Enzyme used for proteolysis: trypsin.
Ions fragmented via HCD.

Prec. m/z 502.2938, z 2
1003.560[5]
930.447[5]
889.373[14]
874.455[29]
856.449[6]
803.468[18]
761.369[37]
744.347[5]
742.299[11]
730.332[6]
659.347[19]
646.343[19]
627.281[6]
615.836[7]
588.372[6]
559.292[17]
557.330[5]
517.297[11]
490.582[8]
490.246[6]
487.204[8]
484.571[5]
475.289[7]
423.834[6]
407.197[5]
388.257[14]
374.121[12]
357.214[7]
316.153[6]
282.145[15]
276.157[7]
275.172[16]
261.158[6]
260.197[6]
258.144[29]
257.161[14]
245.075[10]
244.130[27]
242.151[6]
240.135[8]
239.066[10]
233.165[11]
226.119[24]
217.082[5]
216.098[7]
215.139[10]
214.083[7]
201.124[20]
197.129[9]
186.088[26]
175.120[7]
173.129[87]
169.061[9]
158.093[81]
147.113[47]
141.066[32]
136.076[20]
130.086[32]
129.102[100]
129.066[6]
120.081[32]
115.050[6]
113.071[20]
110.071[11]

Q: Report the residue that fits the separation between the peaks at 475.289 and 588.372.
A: Peak-to-peak difference 113.083; matches leucine or isoleucine (L/I), residue mass 113.084.

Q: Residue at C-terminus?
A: Lysine, i.e. K.

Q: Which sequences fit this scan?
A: SITNITNIK, probability 99%

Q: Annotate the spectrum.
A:
- 129.102: y1-H2O
- 173.129: a2
- 147.113: y1
- 130.086: y1-NH3
- 201.124: b2
- 803.468: y7
- 357.214: y3-NH3
- 475.289: y4
- 588.372: y5
- 260.197: y2
Further peaks fit a co-eluting peptide: NASLDKIDEELQK [z=3] - b2 186.088, y2 275.172, y3 388.257, y4 517.297, y5 646.343, y6 761.369, y7 874.455